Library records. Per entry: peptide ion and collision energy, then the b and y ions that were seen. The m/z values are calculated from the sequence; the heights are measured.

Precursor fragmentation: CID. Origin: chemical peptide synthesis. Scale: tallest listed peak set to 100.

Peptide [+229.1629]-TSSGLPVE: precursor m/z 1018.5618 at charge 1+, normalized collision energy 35
- 331.2179=2 "b1"
- 344.1816=2 "y3"
- 418.2499=4 "b2"
- 505.2820=8 "b3"
- 562.3034=41 "b4"
- 675.3875=100 "b5"
- 772.4402=7 "b6"
- 871.5087=36 "b7"

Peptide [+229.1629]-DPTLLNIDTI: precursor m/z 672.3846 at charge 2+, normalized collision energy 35
- 233.1496=10 "y2"
- 345.1971=15 "b1"
- 348.1765=15 "y3"
- 442.2499=20 "b2"
- 461.2606=10 "y4"
- 543.2976=15 "b3"
- 575.3035=45 "y5"
- 656.3817=60 "b4"
- 688.3876=25 "y6"
- 769.4657=100 "b5"
- 801.4716=5 "y7"
- 883.5087=55 "b6"
- 996.5927=85 "b7"
- 999.5721=10 "y9"
- 1111.6196=30 "b8"

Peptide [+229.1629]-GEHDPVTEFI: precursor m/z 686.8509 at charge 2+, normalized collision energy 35
- 279.1703=6 "y2"
- 383.1901=3 "b5^2"
- 416.2343=1 "b2"
- 432.7243=10 "b6^2"
- 483.2481=7 "b7^2"
- 509.2606=4 "y4"
- 547.7694=60 "b8^2"
- 553.2932=6 "b3"
- 608.3290=24 "y5"
- 621.3036=100 "b9^2"
- 668.3201=29 "b4"
- 705.3818=11 "y6"
- 820.4087=1 "y7"
- 864.4413=23 "b6"
- 965.4890=5 "b7"
- 1094.5316=7 "b8"

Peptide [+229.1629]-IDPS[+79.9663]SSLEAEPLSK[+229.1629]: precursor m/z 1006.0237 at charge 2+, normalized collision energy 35
- 343.2543=23 "b1"
- 376.2757=89 "y1"
- 458.2812=100 "b2"
- 463.3078=18 "y2"
- 501.7871=10 "y7^2"
- 555.3340=5 "b3"
- 558.3291=10 "y8^2"
- 576.3918=11 "y3"
- 601.8452=10 "y9^2"
- 645.3611=18 "y10^2"
- 673.4446=50 "y4"
- 722.3323=15 "b4"
- 728.8604=22 "y11^2"
- 777.3867=62 "y12^2"
- 802.4872=21 "y5"
- 809.3644=28 "b5"
- 834.9002=52 "y13^2"
- 873.5243=36 "y6"
- 896.3964=25 "b6"
- 1009.4805=2 "b7"
- 1115.6510=17 "y8"
- 1138.5231=14 "b8"
- 1202.6830=8 "y9"
- 1209.5602=9 "b9"
- 1289.7150=20 "y10"
- 1338.6028=13 "b10"
- 1435.6555=3 "b11"
- 1456.7134=28 "y11"
- 1548.7396=2 "b12"
- 1553.7661=39 "y12"
- 1635.7716=17 "b13"
- 1668.7931=11 "y13"

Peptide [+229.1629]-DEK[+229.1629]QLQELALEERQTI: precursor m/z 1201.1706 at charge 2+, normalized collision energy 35
- 345.1971=3 "b1"
- 474.2397=4 "b2"
- 517.3093=15 "y4"
- 646.3519=34 "y5"
- 665.3541=9 "y11^2"
- 721.8961=10 "y12^2"
- 757.4349=17 "b9^2"
- 775.3945=14 "y6"
- 785.9254=1 "y13^2"
- 813.9770=5 "b10^2"
- 831.4976=14 "b3"
- 878.4983=7 "b11^2"
- 888.4785=15 "y7"
- 943.0196=11 "b12^2"
- 959.5156=45 "y8"
- 964.5543=38 "y14^2"
- 1021.0701=32 "b13^2"
- 1029.0757=100 "y15^2"
- 1072.5997=48 "y9"
- 1085.0994=13 "b14^2"
- 1135.6233=23 "b15^2"
- 1201.6423=2 "y10"
- 1329.7415=41 "b7"
- 1442.7849=32 "y12"
- 1513.8627=21 "b9"
- 1570.8435=8 "y13"
- 1626.9467=13 "b10"
- 1755.9893=27 "b11"
- 1885.0319=10 "b12"
- 1928.1014=6 "y14"

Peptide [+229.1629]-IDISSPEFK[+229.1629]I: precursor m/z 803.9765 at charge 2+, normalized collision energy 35
- 343.2543=16 "b1"
- 458.2812=92 "b2"
- 489.3598=14 "y2"
- 571.3653=24 "b3"
- 632.8530=2 "y9^2"
- 636.4282=30 "y3"
- 658.3973=22 "b4"
- 738.4291=100 "b9^2"
- 745.4293=32 "b5"
- 765.4708=4 "y4"
- 842.4821=1 "b6"
- 862.5236=52 "y5"
- 949.5556=26 "y6"
- 971.5247=22 "b7"
- 1036.5876=48 "y7"
- 1118.5931=6 "b8"
- 1149.6716=57 "y8"
- 1264.6986=29 "y9"

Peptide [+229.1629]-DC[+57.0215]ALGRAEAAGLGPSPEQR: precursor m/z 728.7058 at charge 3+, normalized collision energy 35
- 303.1775=25 "y2"
- 345.1971=12 "b1"
- 357.1825=3 "y6^2"
- 385.6932=2 "y7^2"
- 432.2201=2 "y3"
- 451.7394=14 "b6^2"
- 487.2580=5 "b7^2"
- 505.2278=6 "b2"
- 529.2729=13 "y4"
- 541.7831=1 "y11^2"
- 551.7793=23 "b8^2"
- 576.2649=10 "b3"
- 587.2979=10 "b9^2"
- 606.3044=2 "y12^2"
- 616.3049=4 "y5"
- 622.8164=15 "b10^2"
- 641.8229=3 "y13^2"
- 651.3271=31 "b11^2"
- 689.3490=12 "b4"
- 707.8691=61 "b12^2"
- 713.3577=27 "y6"
- 736.3799=18 "b13^2"
- 746.3704=6 "b5"
- 748.3842=4 "y15^2"
- 770.3792=35 "y7"
- 784.9062=3 "b14^2"
- 804.9263=6 "y16^2"
- 828.4223=48 "b15^2"
- 840.4448=16 "y17^2"
- 876.9487=2 "b16^2"
- 883.4632=9 "y8"
- 902.4716=2 "b6"
- 920.4601=42 "y18^2"
- 940.4847=20 "y9"
- 941.4700=100 "b17^2"
- 973.5087=1 "b7"
- 1005.4993=20 "b18^2"
- 1011.5218=9 "y10"
- 1082.5588=16 "y11"
- 1102.5513=3 "b8"
- 1173.5884=1 "b9"
- 1211.6014=2 "y12"
- 1244.6255=2 "b10"
- 1282.6385=6 "y13"
- 1301.6470=4 "b11"
- 1414.7310=2 "b12"
- 1471.7524=2 "b13"